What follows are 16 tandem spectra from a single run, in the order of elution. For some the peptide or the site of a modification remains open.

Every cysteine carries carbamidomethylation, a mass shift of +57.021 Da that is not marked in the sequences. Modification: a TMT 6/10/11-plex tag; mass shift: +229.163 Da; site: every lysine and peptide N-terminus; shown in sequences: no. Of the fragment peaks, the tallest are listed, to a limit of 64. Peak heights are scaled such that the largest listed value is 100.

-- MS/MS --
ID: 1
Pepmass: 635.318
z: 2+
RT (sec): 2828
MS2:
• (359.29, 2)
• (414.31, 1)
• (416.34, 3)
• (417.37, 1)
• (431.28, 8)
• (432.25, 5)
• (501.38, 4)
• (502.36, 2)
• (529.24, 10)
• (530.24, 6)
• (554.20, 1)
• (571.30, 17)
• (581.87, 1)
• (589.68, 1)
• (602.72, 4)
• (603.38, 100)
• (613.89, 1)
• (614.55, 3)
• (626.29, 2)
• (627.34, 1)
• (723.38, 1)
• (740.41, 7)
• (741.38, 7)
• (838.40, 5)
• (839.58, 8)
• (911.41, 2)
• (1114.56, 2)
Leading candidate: M(+15.99)AM(+15.99)QFQPR
Probability correct: 60%
Ions assigned: 431.28 (b2-NH3), 529.24 (y4-H2O), 626.29 (precursor-H2O++), 723.38 (b4)

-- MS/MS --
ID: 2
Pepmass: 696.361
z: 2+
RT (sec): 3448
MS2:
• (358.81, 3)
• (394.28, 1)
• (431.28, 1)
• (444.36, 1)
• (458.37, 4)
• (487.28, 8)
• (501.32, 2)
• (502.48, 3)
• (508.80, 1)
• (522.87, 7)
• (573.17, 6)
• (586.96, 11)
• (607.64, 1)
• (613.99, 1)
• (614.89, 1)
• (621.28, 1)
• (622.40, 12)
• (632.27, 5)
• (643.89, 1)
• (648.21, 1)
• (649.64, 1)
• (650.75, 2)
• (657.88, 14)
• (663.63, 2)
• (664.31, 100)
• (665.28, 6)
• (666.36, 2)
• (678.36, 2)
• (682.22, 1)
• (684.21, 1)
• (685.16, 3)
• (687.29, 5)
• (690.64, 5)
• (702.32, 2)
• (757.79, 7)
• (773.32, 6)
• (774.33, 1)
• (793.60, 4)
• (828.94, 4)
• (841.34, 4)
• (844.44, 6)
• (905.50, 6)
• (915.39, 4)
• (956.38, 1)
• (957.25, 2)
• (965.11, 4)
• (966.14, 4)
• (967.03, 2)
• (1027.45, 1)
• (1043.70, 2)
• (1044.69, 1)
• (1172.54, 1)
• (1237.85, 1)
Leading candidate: AAEM(+15.99)AADVAAAR
Probability correct: 90%
Ions assigned: 487.28 (y5), 501.32 (b3), 687.29 (precursor-H2O++), 905.50 (b7)

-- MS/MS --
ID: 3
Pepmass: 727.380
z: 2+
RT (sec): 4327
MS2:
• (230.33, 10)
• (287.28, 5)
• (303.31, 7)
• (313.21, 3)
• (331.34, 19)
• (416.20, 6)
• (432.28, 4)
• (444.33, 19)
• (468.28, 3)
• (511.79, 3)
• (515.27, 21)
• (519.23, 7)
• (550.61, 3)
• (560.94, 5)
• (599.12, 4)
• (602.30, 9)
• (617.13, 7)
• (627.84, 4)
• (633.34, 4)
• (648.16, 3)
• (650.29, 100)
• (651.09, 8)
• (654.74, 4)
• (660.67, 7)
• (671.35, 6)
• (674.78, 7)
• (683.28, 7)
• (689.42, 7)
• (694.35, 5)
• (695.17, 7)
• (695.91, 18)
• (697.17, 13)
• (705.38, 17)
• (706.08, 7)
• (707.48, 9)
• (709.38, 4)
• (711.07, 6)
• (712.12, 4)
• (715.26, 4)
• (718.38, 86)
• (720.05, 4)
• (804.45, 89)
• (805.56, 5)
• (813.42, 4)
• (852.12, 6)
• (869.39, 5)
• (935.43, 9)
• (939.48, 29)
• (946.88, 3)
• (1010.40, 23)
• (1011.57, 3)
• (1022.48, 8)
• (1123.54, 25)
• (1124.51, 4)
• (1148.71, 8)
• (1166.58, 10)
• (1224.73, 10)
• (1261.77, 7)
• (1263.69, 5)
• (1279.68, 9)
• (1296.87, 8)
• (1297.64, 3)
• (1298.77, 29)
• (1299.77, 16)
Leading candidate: TLASSDMSGSIR
Probability correct: 99%
Ions assigned: 303.31 (a1), 331.34 (b1), 432.28 (y4), 444.33 (b2), 515.27 (b3), 519.23 (y5), 602.30 (b4), 633.34 (y6-NH3), 650.29 (y6), 651.09 (y6 isotope), 671.35 (b5-H2O), 689.42 (b5), 718.38 (precursor-H2O++), 804.45 (b6), 805.56 (b6 isotope), 935.43 (b7), 939.48 (y9), 1010.40 (y10), 1011.57 (y10 isotope), 1022.48 (b8), 1123.54 (y11), 1124.51 (y11 isotope), 1166.58 (b10), 1261.77 (b11-H2O), 1279.68 (b11)

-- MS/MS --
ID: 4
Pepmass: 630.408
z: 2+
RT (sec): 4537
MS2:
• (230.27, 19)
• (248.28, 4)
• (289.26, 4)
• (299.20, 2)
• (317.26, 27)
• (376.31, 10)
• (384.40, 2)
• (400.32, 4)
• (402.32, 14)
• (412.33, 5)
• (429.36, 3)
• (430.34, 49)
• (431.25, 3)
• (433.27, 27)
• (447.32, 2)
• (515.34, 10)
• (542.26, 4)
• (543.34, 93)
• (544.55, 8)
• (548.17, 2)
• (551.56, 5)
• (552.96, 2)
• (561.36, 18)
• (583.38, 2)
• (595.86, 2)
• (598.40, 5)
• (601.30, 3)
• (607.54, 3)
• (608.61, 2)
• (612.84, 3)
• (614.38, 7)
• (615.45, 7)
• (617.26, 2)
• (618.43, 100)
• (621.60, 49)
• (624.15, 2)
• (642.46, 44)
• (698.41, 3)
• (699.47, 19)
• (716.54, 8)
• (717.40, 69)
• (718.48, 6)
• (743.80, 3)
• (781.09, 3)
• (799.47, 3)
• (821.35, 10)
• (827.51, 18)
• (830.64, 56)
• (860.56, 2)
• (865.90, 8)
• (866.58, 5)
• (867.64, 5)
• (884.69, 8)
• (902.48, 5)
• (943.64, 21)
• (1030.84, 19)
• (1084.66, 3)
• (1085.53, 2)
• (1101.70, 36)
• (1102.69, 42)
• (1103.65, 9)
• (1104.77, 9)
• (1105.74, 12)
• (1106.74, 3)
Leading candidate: SIIVGQGK
Probability correct: 99%
Ions assigned: 289.26 (a1), 317.26 (b1), 376.31 (y1), 402.32 (a2), 412.33 (b2-H2O), 430.34 (b2), 431.25 (b2 isotope), 433.27 (y2), 515.34 (a3), 543.34 (b3 or y3-H2O), 561.36 (y3), 601.30 (y4-NH3), 618.43 (y4), 621.60 (precursor-H2O++), 642.46 (b4), 699.47 (b5), 717.40 (y5), 718.48 (y5 isotope), 827.51 (b6), 830.64 (y6), 866.58 (b7-H2O), 884.69 (b7), 943.64 (y7)

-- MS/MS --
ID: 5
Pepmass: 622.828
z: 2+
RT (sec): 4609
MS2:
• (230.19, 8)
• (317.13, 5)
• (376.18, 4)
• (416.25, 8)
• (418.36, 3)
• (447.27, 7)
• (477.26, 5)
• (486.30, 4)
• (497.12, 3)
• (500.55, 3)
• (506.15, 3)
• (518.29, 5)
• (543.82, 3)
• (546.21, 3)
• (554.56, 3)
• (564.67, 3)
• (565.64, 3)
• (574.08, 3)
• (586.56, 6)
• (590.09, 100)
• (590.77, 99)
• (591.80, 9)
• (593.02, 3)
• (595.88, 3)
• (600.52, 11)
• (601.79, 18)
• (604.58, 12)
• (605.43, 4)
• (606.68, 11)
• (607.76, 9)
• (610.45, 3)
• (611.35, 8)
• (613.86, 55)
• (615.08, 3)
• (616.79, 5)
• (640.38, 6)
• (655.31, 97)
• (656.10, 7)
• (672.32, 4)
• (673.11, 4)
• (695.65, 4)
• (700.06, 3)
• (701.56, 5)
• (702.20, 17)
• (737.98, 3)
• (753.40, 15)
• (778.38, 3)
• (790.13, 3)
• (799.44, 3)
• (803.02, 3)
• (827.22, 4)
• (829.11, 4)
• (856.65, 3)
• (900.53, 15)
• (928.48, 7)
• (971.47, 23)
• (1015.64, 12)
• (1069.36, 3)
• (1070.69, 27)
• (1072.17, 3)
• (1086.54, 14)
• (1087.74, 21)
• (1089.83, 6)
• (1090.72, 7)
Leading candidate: STGDYFAVR
Probability correct: 99%
Ions assigned: 317.13 (b1), 418.36 (b2), 447.27 (a3), 590.09 (b4), 613.86 (precursor-H2O++), 655.31 (y5), 753.40 (b5), 900.53 (b6), 928.48 (y8), 971.47 (b7), 1070.69 (b8)

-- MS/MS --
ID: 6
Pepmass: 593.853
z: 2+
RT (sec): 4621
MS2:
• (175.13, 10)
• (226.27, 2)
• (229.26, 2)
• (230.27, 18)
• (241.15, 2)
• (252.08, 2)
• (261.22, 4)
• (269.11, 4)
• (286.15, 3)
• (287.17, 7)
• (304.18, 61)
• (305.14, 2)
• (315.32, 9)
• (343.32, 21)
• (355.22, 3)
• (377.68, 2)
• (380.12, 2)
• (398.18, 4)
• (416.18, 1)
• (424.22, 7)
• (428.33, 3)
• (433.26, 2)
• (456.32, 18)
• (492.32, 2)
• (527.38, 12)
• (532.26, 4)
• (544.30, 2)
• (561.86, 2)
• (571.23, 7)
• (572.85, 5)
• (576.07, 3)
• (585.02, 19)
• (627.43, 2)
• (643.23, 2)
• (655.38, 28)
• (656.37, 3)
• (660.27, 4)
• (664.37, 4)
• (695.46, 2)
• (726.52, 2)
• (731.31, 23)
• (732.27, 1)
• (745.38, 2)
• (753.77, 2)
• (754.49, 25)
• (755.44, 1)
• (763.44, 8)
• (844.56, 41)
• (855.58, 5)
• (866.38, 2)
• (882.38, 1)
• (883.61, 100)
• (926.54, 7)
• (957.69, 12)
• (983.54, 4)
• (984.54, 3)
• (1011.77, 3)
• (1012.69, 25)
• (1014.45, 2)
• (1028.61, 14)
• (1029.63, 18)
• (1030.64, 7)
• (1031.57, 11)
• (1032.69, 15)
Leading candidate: LIAQVEER
Probability correct: 99%
Ions assigned: 175.13 (y1), 286.15 (y2-H2O), 287.17 (y2-NH3), 304.18 (y2), 315.32 (a1), 343.32 (b1), 428.33 (a2), 433.26 (y3), 456.32 (b2), 527.38 (b3), 532.26 (y4), 585.02 (precursor-H2O++), 655.38 (b4), 656.37 (b4 isotope), 660.27 (y5), 726.52 (a5), 731.31 (y6), 732.27 (y6 isotope), 754.49 (b5), 755.44 (b5 isotope), 844.56 (y7), 855.58 (a6), 883.61 (b6), 1012.69 (b7)

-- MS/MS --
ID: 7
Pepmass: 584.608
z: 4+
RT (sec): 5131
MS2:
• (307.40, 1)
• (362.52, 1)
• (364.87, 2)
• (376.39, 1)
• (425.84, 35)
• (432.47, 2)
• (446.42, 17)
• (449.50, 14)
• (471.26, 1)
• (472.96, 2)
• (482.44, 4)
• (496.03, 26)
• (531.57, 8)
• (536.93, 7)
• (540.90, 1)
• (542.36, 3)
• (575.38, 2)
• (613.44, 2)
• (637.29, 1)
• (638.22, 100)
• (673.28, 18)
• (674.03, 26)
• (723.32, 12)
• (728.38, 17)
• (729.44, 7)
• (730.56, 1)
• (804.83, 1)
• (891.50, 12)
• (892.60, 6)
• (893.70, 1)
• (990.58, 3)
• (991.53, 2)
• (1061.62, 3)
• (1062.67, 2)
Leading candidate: AVAAADYVAPPKPLHK
Probability correct: 99%
Ions assigned: 446.42 (b7++), 449.50 (y8+++), 482.44 (y9+++), 496.03 (b8++), 531.57 (b9++), 536.93 (y10+++), 542.36 (b4), 575.38 (y11+++), 613.44 (b5), 638.22 (y7++), 673.28 (y8++ or y15-H2O+++), 723.32 (y9++ or y4), 728.38 (b6), 729.44 (b6 isotope), 891.50 (b7), 892.60 (b7 isotope), 990.58 (b8), 991.53 (b8 isotope), 1061.62 (b9)

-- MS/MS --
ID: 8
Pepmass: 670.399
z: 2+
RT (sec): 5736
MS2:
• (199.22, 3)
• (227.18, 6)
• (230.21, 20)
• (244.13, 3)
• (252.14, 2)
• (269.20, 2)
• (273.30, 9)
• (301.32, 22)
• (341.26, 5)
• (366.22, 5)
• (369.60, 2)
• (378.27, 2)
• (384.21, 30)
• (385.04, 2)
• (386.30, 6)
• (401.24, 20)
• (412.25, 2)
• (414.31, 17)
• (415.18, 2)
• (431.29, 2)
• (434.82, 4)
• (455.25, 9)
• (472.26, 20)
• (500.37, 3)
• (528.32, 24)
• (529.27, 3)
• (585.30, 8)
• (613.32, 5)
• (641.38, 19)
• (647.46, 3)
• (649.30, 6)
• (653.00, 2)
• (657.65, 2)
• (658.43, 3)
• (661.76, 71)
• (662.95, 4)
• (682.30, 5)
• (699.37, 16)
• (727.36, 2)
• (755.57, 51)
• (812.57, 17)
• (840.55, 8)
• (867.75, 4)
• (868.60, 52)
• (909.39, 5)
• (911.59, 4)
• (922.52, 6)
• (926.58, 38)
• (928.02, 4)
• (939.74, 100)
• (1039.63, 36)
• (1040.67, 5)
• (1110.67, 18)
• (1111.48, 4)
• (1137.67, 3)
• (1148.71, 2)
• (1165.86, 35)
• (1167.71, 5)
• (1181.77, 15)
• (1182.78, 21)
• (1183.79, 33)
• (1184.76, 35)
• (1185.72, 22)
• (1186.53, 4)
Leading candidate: ALNLNIAPER
Probability correct: 99%
Ions assigned: 273.30 (a1), 301.32 (b1), 384.21 (y3-NH3), 385.04 (y3-NH3 isotope), 386.30 (a2), 401.24 (y3), 414.31 (b2), 415.18 (b2 isotope), 472.26 (y4), 500.37 (a3), 528.32 (b3), 529.27 (b3 isotope), 585.30 (y5), 613.32 (a4), 641.38 (b4), 661.76 (precursor-H2O++), 682.30 (y6-NH3), 699.37 (y6), 755.57 (b5), 812.57 (y7), 840.55 (a6), 868.60 (b6), 911.59 (a7), 922.52 (b7-NH3), 926.58 (y8), 939.74 (b7), 1039.63 (y9), 1040.67 (y9 isotope), 1148.71 (b9-NH3), 1165.86 (b9)

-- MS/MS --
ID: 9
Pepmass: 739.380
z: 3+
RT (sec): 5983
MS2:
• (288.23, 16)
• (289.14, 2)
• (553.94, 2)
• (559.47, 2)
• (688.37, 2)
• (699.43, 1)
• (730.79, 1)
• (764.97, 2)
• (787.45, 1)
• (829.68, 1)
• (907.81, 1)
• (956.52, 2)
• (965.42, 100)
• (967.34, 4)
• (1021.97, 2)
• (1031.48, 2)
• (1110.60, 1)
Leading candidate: SIEEVYRPSSCYIDIR
Probability correct: 90%
Ions assigned: 288.23 (y2), 688.37 (b4), 764.97 (y12++), 787.45 (b5), 965.42 (b14++), 1110.60 (y9)

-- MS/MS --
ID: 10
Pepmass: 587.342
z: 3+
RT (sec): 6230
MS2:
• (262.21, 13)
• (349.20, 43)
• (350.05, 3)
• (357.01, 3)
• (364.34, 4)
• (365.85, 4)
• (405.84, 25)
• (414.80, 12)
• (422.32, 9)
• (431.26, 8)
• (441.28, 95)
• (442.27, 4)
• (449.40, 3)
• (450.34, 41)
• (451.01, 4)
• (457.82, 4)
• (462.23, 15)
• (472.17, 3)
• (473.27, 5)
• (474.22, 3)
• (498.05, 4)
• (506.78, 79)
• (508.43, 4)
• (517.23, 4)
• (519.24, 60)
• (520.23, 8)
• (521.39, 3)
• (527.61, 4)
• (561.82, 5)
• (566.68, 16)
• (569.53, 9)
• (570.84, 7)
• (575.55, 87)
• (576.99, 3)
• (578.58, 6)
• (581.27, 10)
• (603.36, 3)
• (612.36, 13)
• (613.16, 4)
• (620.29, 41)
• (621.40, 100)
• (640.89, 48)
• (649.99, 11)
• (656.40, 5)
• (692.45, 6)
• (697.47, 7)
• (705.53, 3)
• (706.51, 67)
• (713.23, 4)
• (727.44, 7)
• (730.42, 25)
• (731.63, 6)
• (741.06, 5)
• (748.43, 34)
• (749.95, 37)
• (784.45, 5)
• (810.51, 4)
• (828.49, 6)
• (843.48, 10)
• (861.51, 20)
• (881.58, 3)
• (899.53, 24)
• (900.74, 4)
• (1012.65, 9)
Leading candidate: VVVEATALQTGISSR
Probability correct: 99%
Ions assigned: 262.21 (y2), 349.20 (y3), 350.05 (y3 isotope), 414.80 (b6++), 422.32 (y8-H2O++), 431.26 (y8++), 441.28 (b7-H2O++), 450.34 (b7++), 462.23 (y4), 506.78 (b8++), 517.23 (y10++), 519.24 (y5), 520.23 (y5 isotope), 570.84 (b9++), 581.27 (precursor-H2O+++), 603.36 (y6-NH3), 612.36 (b10-H2O++), 620.29 (y6), 621.40 (b10++), 640.89 (b11-H2O++), 649.99 (b11++), 656.40 (b4), 697.47 (b12-H2O++), 706.51 (b12++), 727.44 (b5), 730.42 (y7-H2O), 748.43 (y7), 749.95 (b13++), 810.51 (b6-H2O), 828.49 (b6), 843.48 (y8-H2O), 861.51 (y8), 881.58 (b7-H2O), 899.53 (b7), 1012.65 (b8)

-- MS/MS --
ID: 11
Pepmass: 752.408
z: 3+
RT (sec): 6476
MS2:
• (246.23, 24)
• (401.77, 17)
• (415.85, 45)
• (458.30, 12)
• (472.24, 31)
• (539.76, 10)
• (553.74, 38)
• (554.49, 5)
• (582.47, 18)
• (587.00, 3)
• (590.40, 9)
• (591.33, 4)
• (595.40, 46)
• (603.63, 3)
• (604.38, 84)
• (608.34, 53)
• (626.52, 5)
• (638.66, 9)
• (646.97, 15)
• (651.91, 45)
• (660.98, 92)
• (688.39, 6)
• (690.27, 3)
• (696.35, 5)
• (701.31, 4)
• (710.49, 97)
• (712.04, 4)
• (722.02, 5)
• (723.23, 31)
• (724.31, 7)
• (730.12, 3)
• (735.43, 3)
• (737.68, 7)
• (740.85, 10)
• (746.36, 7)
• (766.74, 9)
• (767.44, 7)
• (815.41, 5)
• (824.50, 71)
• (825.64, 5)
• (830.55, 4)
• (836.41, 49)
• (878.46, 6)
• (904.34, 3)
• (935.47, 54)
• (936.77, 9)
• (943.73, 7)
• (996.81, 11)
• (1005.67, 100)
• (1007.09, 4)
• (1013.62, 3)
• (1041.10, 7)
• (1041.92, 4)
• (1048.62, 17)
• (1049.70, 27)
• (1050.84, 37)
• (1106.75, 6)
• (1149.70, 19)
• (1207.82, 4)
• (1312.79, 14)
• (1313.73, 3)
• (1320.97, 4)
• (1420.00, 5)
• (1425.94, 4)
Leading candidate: KNEIYTIVLDCSDAR
Probability correct: 99%
Ions assigned: 246.23 (y2), 415.85 (b3++), 472.24 (b4++), 553.74 (b5++), 590.40 (y5-H2O), 604.38 (b6++), 608.34 (y5), 660.98 (b7++), 710.49 (b8++), 723.23 (y6), 724.31 (y6 isotope), 824.50 (b10++), 830.55 (b3), 836.41 (y7), 935.47 (y8), 943.73 (b4), 996.81 (b13-H2O++), 1005.67 (b13++), 1041.10 (b14++), 1048.62 (y9), 1106.75 (b5), 1149.70 (y10), 1207.82 (b6), 1312.79 (y11), 1313.73 (y11 isotope), 1320.97 (b7), 1420.00 (b8)

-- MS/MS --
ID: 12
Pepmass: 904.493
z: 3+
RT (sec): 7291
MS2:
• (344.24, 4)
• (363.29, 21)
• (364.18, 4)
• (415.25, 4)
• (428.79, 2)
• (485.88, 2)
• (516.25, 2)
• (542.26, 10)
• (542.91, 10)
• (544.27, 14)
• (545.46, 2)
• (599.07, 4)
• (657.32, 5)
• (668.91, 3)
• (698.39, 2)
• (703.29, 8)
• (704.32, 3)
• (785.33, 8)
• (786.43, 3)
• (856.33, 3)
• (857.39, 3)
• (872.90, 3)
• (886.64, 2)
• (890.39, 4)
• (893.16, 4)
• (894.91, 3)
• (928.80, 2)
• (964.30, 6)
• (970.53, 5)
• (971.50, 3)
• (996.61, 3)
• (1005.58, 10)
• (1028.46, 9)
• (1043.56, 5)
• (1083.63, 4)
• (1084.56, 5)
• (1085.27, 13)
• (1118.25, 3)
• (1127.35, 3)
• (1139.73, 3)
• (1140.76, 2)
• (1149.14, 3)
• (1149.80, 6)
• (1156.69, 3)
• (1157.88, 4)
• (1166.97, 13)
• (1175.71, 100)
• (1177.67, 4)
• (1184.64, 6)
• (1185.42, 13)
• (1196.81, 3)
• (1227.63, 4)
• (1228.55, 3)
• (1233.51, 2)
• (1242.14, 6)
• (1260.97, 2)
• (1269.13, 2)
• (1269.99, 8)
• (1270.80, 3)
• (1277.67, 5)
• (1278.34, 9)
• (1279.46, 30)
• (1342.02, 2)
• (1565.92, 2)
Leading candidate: NAELQANLLSAIALSNRPQDSTR
Probability correct: 99%
Ions assigned: 344.24 (b1), 363.29 (y3), 364.18 (y3 isotope), 415.25 (b2), 516.25 (a3), 542.26 (b8++), 544.27 (b3), 545.46 (b3 isotope), 657.32 (b4), 668.91 (b11-H2O++), 703.29 (y6), 704.32 (y6 isotope), 785.33 (b5), 786.43 (b5 isotope), 856.33 (b6), 970.53 (b7), 971.50 (b7 isotope), 1028.46 (y19++), 1043.56 (y9-NH3), 1083.63 (b8), 1084.56 (y20++), 1149.14 (y21++), 1184.64 (y22++), 1196.81 (b9), 1227.63 (y11-NH3), 1228.55 (y11-NH3 isotope), 1269.13 (b22++)

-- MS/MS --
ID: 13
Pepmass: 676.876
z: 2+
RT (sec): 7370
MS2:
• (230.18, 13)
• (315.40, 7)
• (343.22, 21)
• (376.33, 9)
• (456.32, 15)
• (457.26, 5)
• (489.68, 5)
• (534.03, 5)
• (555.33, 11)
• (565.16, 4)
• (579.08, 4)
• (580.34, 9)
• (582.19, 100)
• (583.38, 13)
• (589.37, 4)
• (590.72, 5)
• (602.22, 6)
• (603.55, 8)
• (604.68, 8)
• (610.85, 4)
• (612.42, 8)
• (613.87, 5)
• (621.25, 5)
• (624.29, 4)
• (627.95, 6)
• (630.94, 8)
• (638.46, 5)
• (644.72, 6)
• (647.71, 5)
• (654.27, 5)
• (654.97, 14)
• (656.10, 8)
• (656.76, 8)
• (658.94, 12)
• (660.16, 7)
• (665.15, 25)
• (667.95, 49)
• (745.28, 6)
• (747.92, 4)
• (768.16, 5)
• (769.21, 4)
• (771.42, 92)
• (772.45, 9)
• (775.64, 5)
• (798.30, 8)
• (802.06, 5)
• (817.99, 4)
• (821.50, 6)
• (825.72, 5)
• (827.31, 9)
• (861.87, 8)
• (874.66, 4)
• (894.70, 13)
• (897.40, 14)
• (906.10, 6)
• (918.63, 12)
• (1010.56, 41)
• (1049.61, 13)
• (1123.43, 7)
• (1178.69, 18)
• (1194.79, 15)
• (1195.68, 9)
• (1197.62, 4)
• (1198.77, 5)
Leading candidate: IIVTDFMER
Probability correct: 99%
Ions assigned: 315.40 (a1), 343.22 (b1), 456.32 (b2), 457.26 (b2 isotope), 555.33 (b3), 565.16 (y4-NH3), 582.19 (y4), 583.38 (y4 isotope), 638.46 (b4-H2O), 667.95 (precursor-H2O++), 771.42 (b5), 772.45 (b5 isotope), 798.30 (y6), 897.40 (y7), 918.63 (b6), 1010.56 (y8), 1049.61 (b7), 1178.69 (b8)

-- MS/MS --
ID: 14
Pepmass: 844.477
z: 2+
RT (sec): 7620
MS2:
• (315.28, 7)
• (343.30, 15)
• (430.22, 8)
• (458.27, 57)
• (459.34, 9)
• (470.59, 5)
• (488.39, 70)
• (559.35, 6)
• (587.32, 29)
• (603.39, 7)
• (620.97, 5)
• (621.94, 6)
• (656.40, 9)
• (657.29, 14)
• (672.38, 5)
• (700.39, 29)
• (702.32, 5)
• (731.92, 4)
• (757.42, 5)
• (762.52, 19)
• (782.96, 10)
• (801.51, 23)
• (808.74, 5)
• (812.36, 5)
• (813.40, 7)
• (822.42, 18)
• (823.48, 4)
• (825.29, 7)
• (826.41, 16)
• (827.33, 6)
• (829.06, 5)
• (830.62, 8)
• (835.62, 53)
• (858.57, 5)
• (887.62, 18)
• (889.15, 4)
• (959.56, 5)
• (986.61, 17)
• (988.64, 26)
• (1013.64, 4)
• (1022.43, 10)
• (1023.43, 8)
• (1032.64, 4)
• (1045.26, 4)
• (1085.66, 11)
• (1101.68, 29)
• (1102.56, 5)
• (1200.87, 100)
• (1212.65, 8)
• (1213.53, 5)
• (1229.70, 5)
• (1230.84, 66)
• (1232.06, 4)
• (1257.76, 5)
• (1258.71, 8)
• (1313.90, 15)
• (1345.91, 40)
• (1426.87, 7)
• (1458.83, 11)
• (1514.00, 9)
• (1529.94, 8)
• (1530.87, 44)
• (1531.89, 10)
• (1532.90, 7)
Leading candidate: IDELTGQVDLISR
Probability correct: 99%
Ions assigned: 315.28 (a1), 343.30 (b1), 430.22 (a2), 458.27 (b2), 459.34 (b2 isotope), 488.39 (y4), 559.35 (a3), 587.32 (b3), 603.39 (y5), 672.38 (a4), 700.39 (b4), 702.32 (y6), 801.51 (b5), 813.40 (y7-NH3), 835.62 (precursor-H2O++), 858.57 (b6), 887.62 (y8), 986.61 (b7), 988.64 (y9), 1085.66 (b8), 1101.68 (y10), 1102.56 (y10 isotope), 1200.87 (b9), 1212.65 (y11-H2O), 1213.53 (y11-H2O isotope), 1230.84 (y11), 1313.90 (b10), 1345.91 (y12), 1426.87 (b11), 1514.00 (b12)

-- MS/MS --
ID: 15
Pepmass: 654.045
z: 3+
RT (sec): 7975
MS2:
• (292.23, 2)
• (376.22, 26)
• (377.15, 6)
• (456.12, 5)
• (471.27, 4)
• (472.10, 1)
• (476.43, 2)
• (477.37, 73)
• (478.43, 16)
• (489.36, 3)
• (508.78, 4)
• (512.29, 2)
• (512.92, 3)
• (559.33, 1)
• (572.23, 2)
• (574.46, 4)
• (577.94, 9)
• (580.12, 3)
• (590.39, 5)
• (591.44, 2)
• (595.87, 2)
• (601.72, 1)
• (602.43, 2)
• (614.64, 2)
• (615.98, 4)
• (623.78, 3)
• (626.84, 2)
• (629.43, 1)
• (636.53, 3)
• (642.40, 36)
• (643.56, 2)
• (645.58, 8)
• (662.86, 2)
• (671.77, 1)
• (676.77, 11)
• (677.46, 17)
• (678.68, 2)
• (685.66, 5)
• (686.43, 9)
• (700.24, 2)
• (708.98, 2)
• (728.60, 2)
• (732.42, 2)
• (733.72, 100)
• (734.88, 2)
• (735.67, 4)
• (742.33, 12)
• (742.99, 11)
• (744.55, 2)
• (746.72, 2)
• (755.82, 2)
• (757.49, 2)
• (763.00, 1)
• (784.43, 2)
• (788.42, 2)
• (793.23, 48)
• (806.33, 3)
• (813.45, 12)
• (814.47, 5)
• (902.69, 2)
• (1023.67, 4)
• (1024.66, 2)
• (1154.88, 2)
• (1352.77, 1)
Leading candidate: LNDQLPLMESITK
Probability correct: 99%
Ions assigned: 376.22 (y1), 377.15 (y1 isotope), 477.37 (y2), 478.43 (y2 isotope), 512.29 (b7++), 572.23 (b3), 574.46 (y8++), 577.94 (b8++), 590.39 (y3), 591.44 (y3 isotope), 642.40 (b9++), 676.77 (b10-H2O++), 677.46 (y4), 733.72 (b11-H2O++), 742.33 (b11++), 788.42 (y5-H2O), 793.23 (b12++), 813.45 (b5), 814.47 (b5 isotope), 1023.67 (b7), 1024.66 (b7 isotope)

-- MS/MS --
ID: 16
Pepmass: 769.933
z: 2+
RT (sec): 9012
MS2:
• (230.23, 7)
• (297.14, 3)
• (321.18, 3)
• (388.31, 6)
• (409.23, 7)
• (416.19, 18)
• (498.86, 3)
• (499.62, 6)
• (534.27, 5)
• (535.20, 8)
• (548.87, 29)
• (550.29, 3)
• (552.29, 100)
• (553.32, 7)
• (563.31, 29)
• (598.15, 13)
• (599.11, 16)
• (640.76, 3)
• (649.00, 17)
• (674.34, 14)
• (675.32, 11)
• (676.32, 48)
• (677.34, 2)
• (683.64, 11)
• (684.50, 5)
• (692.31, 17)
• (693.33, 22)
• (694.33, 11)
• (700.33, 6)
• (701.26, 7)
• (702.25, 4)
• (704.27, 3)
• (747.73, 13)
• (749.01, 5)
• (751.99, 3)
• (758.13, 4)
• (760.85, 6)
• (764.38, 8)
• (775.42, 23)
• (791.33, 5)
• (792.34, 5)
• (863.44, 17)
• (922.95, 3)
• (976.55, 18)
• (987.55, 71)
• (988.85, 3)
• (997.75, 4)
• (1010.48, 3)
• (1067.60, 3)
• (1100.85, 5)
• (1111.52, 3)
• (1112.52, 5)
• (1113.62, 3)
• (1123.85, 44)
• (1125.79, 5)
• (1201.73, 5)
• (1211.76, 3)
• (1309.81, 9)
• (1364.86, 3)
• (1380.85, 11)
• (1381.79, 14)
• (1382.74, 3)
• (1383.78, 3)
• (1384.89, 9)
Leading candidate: WFIVPDLTYR
Probability correct: 99%
Ions assigned: 321.18 (y2-NH3), 388.31 (a1), 416.19 (b1), 534.27 (y4-H2O), 535.20 (y4-NH3 or a2), 552.29 (y4), 553.32 (y4 isotope), 563.31 (b2), 676.32 (b3), 677.34 (b3 isotope), 764.38 (y6), 775.42 (b4), 863.44 (y7), 976.55 (y8), 987.55 (b6), 1201.73 (b8), 1364.86 (b9)

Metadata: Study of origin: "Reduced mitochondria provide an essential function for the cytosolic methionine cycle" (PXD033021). The sample material stems from Paratrimastix pyriformis. Conditions of this sample: material: cells; tmt channels: differential centrifugation subcellular fractions (LOPIT). enzyme=trypsin. Run on Orbitrap Fusion, fragmented with CID. MS2 resolution: low (0.5 m/z tolerance).